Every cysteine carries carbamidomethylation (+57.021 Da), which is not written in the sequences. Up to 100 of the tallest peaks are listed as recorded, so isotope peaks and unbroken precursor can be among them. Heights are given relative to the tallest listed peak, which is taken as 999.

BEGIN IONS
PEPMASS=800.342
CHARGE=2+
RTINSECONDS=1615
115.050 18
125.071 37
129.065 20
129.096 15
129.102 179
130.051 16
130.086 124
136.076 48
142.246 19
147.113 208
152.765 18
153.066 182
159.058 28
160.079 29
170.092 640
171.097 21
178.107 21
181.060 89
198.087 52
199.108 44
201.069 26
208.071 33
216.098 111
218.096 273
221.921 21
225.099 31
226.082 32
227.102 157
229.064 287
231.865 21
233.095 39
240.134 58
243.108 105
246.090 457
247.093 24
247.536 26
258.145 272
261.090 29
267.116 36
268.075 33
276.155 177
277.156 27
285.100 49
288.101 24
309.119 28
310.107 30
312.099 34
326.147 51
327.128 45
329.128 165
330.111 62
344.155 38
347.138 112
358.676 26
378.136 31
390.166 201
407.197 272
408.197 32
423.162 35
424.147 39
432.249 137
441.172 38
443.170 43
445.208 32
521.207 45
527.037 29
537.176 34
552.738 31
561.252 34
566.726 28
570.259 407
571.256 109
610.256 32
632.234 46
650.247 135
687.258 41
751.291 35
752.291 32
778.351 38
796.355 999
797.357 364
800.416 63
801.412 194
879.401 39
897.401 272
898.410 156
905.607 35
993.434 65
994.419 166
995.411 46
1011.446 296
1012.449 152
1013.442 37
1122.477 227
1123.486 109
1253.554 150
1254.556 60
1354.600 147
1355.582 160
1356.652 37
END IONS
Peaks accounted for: y1 +K 147.113, y2 +E 276.155, y3 +M 407.197, y4 +Y 570.259, y6 +PE 796.355, y7 +T 897.401, y8 +N 1011.446, y10 +NQ 1253.554, y11 +T 1354.600, b2 +NM 246.090, b3 +T 347.138, y1-H2O 129.102, y1-NH3 130.086, y2-H2O 258.145, y3-NH3 390.166, y6-H2O 778.351, y7-H2O 879.401, y8-H2O 993.434, y8-NH3 994.419, y9-NH3 1122.477, y9-H2O²⁺ 561.252, b2-NH3 229.064, b3-H2O 329.128, b3-NH3 330.111, b4-H2O 443.170, a2 218.096, TN-H2O internal 198.087, TP internal 199.108, TN internal 216.098, PE internal 227.102, MT internal 233.095, NQ internal 243.108, ME internal 261.090, TNQ-H2O internal 326.147, TNQ internal 344.155, PEYM internal 521.207, PEYME internal 650.247, imm(Y) 136.076, b2 isotope 247.093, y2 isotope 277.156, y3 isotope 408.197, y6 isotope 797.357, y7 isotope 898.410, y8 isotope 1012.449, y9-NH3 isotope 1123.486, y10 isotope 1254.556
First choice: NMTNQNTPEYMEK (very high, 99%)
Intensity explained: 71%
Cleavages seen: 9 of 12
Order not shown by the fragments: N1-M2, N4-Q5, P8-E9

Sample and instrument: Biological source: Homo sapiens. Which fragmentation method? HCD.